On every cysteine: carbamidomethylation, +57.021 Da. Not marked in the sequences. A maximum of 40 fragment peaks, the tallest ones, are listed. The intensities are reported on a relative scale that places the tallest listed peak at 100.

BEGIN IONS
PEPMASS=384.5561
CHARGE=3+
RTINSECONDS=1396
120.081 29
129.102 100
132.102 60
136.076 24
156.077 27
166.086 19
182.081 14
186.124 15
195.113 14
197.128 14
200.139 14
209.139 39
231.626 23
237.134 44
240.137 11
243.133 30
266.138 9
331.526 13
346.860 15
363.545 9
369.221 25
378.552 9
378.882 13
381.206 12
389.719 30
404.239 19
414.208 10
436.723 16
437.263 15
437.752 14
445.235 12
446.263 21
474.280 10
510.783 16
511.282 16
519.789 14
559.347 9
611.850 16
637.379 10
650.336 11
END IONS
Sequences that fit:
1. HVKNNGKIEL: 99%
Modified residues: none; Elemental formula: C50H86N16O15; Mass error: +0.5 ppm; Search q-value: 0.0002; Protein match: Eukaryotic translation initiation factor 3 subunit B (EIF3B, P55884); Taxon: Homo sapiens; Observed mass: 1150.646 Da; Residues whose order the peaks leave open: H1-V2, K3-N4
Explained peaks: 132.102 [y(1)], 186.124 [int(GK)], 209.139 [a(2)], 231.626 [b(4)-NH3++], 237.134 [b(2)], 240.137 [b(4)++], 243.133 [y(2)-H2O], 378.552 [prec-H2O+++], 378.882 [prec-NH3+++], 381.206 [b(7)-NH3++], 389.719 [b(7)++], 414.208 [int(KNNG)], 437.752 [b(8)-NH3++], 446.263 [b(8)++], 510.783 [b(9)++], 511.282 [b(9)++ isotope], 559.347 [y(5)], 650.336 [b(6)]

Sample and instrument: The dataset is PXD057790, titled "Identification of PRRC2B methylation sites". Organism: Homo sapiens. Recorded for this sample: strain: HEK 293T; extract: chymotrypsin digest. Digest: chymotrypsin. Instrument and fragmentation method: Q Exactive, HCD.